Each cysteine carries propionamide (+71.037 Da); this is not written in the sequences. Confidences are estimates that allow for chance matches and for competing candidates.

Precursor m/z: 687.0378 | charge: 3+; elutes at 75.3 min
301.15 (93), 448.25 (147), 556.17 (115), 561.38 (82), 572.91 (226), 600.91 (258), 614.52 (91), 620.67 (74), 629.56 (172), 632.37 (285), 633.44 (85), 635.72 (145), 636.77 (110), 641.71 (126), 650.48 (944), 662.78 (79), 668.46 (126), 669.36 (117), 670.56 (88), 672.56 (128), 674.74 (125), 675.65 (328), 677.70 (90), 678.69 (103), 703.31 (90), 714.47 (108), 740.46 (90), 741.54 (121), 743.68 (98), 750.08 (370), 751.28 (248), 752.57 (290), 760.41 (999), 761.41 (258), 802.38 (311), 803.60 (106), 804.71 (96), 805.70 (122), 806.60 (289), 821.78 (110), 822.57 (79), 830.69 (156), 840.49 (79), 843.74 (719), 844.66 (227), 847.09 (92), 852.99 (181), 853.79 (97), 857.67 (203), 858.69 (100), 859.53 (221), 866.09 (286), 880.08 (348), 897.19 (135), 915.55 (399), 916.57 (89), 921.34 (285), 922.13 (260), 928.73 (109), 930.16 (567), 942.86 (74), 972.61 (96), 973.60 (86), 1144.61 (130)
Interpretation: SLGAAGVM(ox)VIGNNVQAIFGPK [99%]
Modifications: oxidation on M8; Molecular formula: C91H151N25O27S; Calculated monoisotopic mass: 2058.0932 Da; Matched intensity: 57%; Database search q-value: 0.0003; Protein match: PTS system, glucose-specific IIBC component (ptsG-BC, Q183A0)
Peak identities:
301.15,y3
448.25,y4
561.38,y5
572.91,y11++
600.91,b13++
629.56,y12++
632.37,y6
633.44,y6 isotope
650.48,b14++
703.31,b8
714.47,b15++
750.08,b16++
752.57,y14++
760.41,y7
761.41,y7 isotope
802.38,b9
806.60,b17++
830.69,y16++
859.53,y8
866.09,y17++
880.08,b18++
915.55,b10
916.57,b10 isotope
930.16,y19++
972.61,b11
1144.61,y11

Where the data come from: The sample was prepared from Clostridioides difficile 630. The digestion used trypsin. Spectra were acquired by CID fragmentation; the instrument was LTQ Orbitrap Velos. MS2 resolution: low (0.5 m/z tolerance).